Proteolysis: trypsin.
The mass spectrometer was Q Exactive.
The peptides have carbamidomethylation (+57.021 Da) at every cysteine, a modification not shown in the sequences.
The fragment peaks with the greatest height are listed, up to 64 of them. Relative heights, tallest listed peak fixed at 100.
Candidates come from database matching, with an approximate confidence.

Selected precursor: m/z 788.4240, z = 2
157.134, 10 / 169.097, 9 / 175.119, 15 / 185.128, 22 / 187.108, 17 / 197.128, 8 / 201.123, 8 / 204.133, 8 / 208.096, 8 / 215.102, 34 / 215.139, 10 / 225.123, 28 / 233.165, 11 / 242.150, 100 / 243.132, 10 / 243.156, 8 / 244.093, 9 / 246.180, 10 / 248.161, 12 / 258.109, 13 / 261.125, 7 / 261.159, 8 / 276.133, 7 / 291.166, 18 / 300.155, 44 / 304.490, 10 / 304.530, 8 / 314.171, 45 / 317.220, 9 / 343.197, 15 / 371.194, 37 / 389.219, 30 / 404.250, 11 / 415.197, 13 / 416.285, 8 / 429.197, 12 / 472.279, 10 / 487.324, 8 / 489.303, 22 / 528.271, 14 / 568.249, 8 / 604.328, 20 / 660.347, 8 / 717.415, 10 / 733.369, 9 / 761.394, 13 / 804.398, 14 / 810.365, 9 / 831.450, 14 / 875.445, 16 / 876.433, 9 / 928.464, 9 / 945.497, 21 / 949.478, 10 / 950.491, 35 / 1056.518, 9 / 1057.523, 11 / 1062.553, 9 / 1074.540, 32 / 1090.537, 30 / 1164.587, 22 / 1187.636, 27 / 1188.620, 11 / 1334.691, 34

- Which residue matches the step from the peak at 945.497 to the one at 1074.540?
  The distance between the peaks is 129.043, which fits the residue mass of glutamate (E), 129.043.

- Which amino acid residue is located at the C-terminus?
  That is lysine (K).

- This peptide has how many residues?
  It has 13 residues.

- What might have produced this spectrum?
  IQFLENNLDQLTK
Match probability: 0.99
Also possible: none found

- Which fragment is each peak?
  y2 (248.161), y4 (489.303), y5 (604.328), y6 (717.415), y7 (831.450), y8 (945.497), y9 (1074.540), y10 (1187.636), y11 (1334.691), b2 (242.150), b3 (389.219), y4-17 (472.279), y8-17 (928.464), y9-17 (1057.523), b2-17 (225.123), int QLT (343.197)

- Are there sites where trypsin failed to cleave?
  Zero missed sites.